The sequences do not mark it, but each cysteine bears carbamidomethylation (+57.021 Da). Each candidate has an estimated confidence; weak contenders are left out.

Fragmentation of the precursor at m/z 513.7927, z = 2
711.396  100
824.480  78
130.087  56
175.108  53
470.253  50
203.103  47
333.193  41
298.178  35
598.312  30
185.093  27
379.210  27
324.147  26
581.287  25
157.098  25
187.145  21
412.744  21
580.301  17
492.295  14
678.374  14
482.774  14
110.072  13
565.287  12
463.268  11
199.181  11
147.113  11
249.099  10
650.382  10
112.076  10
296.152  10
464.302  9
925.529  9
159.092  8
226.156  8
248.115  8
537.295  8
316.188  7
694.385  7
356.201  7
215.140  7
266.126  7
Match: TTILQHWK (near certain)
Chemical formula: C48H75N13O12
Precursor mass error: +4.9 ppm
Matched intensity: 86%
Backbone bonds with an ion: 7 of 7
Protein match: DNA-dependent protein kinase catalytic subunit (PRKDC, P78527)
Protein's organism: Homo sapiens
Order taken from the database: none
Peak annotations:
110.072: imm(H)
130.087: y1-NH3
147.113: y1
159.092: imm(W)
175.108: a2
185.093: b2-H2O
187.145: int(TI-CO)
203.103: b2
215.140: int(TI)
266.126: int(QH)
296.152: int(HW-CO)
298.178: b3-H2O
316.188: b3
324.147: int(HW)
333.193: y2
356.201: y5²⁺
379.210: int(LQH)
412.744: y6²⁺
463.268: y7²⁺
470.253: y3
492.295: int(ILQH)
565.287: int(LQHW)
580.301: y4-H2O
581.287: y4-NH3
598.312: y4
694.385: b6
711.396: y5
824.480: y6
925.529: y7

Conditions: organism=Homo sapiens. MS/MS fragmentation: HCD.